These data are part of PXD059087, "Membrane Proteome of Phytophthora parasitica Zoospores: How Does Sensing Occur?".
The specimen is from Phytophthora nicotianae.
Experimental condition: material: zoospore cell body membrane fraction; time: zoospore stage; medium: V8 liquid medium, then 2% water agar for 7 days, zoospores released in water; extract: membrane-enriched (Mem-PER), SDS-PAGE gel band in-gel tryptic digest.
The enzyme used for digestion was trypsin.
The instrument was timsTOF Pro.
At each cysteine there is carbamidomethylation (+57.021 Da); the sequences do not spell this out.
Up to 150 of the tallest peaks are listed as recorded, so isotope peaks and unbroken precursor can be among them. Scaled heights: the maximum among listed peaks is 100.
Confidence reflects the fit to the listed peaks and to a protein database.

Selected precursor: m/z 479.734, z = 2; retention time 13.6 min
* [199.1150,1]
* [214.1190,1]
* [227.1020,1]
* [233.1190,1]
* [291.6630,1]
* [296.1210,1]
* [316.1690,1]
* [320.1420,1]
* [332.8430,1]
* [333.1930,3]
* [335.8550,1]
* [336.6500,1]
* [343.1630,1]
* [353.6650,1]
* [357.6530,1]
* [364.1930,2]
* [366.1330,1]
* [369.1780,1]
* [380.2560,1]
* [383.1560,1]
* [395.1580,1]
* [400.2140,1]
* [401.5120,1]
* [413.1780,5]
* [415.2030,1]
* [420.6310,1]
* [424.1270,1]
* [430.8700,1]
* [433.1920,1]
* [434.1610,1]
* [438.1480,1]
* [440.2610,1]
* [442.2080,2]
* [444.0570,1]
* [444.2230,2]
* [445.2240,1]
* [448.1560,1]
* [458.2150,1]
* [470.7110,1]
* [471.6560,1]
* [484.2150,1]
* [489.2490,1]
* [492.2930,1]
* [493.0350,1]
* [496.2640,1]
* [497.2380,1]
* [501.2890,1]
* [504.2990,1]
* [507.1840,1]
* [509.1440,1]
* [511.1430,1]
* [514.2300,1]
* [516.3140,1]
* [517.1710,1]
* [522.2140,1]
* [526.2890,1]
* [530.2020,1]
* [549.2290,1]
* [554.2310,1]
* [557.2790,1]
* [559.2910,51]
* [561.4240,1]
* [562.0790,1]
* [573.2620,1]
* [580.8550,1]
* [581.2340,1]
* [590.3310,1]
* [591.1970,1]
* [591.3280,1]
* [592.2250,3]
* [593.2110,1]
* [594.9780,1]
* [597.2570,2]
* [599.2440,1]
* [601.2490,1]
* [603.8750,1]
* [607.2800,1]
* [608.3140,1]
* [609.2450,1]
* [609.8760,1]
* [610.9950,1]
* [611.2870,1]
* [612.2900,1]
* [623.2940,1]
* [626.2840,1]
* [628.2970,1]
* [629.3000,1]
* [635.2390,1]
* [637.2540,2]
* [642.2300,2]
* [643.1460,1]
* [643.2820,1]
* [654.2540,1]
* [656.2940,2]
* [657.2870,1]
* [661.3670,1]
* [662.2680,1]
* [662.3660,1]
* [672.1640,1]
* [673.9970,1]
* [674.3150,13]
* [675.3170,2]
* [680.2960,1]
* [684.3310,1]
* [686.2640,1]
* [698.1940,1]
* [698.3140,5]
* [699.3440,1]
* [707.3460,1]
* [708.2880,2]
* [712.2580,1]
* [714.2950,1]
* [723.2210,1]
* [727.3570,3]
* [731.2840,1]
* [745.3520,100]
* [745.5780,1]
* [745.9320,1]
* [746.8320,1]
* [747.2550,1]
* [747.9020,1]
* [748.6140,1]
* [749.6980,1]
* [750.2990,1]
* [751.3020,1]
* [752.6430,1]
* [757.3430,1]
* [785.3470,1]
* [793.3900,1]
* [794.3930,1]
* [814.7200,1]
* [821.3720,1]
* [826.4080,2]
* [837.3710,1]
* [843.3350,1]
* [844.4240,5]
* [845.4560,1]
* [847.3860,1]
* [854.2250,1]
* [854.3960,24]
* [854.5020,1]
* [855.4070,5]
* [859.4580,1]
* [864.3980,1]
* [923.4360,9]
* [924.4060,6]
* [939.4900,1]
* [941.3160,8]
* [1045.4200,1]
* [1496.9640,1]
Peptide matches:
1. NVADPEWK | 0.99
Peak annotations: 214.1190 b2; 227.1020 int PE; 316.1690 y2-NH3; 333.1930 y2; 383.1560 b4-NH3; 444.2230 y3-H2O; 445.2240 y3-H2O 13C; 497.2380 b5; 559.2910 y4; 609.2450 b6-NH3; 626.2840 b6; 657.2870 y5-NH3; 674.3150 y5; 675.3170 y5 13C; 727.3570 y6-H2O; 745.3520 y6; 826.4080 y7-H2O; 844.4240 y7